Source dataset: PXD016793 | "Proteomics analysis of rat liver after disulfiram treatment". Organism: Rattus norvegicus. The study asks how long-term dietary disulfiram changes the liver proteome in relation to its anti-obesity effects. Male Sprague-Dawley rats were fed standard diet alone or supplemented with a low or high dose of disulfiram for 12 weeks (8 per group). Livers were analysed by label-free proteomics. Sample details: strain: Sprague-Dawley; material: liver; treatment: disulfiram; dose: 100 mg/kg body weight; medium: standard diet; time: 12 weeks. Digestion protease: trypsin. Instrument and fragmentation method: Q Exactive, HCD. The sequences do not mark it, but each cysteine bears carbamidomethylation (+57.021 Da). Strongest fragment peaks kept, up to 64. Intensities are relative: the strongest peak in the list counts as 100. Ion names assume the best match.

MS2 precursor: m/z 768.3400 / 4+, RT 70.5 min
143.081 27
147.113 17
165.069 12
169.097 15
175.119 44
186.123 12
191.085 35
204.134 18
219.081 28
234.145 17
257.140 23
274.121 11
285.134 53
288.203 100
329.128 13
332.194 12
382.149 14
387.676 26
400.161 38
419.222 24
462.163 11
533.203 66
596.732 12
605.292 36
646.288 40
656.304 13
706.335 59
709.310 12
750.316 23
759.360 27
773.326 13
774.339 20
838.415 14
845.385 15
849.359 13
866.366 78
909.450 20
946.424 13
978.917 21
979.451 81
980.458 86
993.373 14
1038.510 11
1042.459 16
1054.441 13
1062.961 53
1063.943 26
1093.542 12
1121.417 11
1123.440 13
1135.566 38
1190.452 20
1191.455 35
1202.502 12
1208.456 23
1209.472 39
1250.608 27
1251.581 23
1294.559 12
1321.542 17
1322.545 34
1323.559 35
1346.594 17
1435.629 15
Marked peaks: y1 = 175.119 | y2 = 288.203 | int PAC = 329.128 | b4 = 462.163 | b5 = 533.203 | b6 = 646.288 | b7 = 774.339 | y7 = 838.415 | b8 = 845.385 | y8 = 909.450 | b9 = 946.424 | y17++ = 978.917 | y9 = 1038.510 | y19-NH3++ = 1054.441 | y19++ = 1062.961 | y12 = 1346.594
Leading candidate: M[Oxidation]QDAAIQATPACSTFDGNHEAHNSPDLR, 90%
Mods: oxidation on M1
Chemical formula: C125H192N40O47S2
Monoisotopic mass: 3069.3305 Da
Precursor error: +0.1 ppm
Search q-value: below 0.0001
Protein: Cordon-bleu WH2 repeat protein-like 1 (Cobll1, A0ABK0LX00)
Protein's organism: Rattus norvegicus
Stretches of unproven order: M1-A4, P10-A11, C12-D16, G17-H19, H22-D26